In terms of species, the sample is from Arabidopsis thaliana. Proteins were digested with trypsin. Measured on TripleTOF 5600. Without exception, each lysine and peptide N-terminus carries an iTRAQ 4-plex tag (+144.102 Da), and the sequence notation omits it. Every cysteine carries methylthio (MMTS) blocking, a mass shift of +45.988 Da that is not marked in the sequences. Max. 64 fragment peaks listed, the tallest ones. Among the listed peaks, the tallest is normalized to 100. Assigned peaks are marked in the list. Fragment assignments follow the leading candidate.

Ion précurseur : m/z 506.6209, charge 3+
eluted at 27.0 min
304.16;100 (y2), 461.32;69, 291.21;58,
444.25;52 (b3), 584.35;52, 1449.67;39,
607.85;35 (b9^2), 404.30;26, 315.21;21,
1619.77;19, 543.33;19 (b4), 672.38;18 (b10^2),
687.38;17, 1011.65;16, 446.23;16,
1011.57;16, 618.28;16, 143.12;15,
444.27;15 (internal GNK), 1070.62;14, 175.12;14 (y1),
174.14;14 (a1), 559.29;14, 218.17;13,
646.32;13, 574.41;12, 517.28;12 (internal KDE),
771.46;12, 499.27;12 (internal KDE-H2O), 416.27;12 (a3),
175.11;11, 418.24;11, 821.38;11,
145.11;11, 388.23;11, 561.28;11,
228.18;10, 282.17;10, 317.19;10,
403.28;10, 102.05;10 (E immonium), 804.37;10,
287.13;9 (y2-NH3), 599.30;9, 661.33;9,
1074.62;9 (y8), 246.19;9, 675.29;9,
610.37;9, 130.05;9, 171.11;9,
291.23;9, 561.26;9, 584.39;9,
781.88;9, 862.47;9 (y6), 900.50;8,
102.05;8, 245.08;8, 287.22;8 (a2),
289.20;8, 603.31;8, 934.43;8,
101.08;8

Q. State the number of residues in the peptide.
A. 11 residues.

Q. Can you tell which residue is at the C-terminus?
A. Arginine, R.

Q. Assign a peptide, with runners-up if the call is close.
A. GLEVLGNKDER (98%)

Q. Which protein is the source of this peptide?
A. Uncharacterized protein At3g06530 (At3g06530, Q9C8Z4), residues 54 to 64 (shared; other genes: 4).

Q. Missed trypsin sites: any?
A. After K8; 1 in total.

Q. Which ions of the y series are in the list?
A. y1, y2, y6 and y8.

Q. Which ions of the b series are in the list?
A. b3, b4, b9 and b10.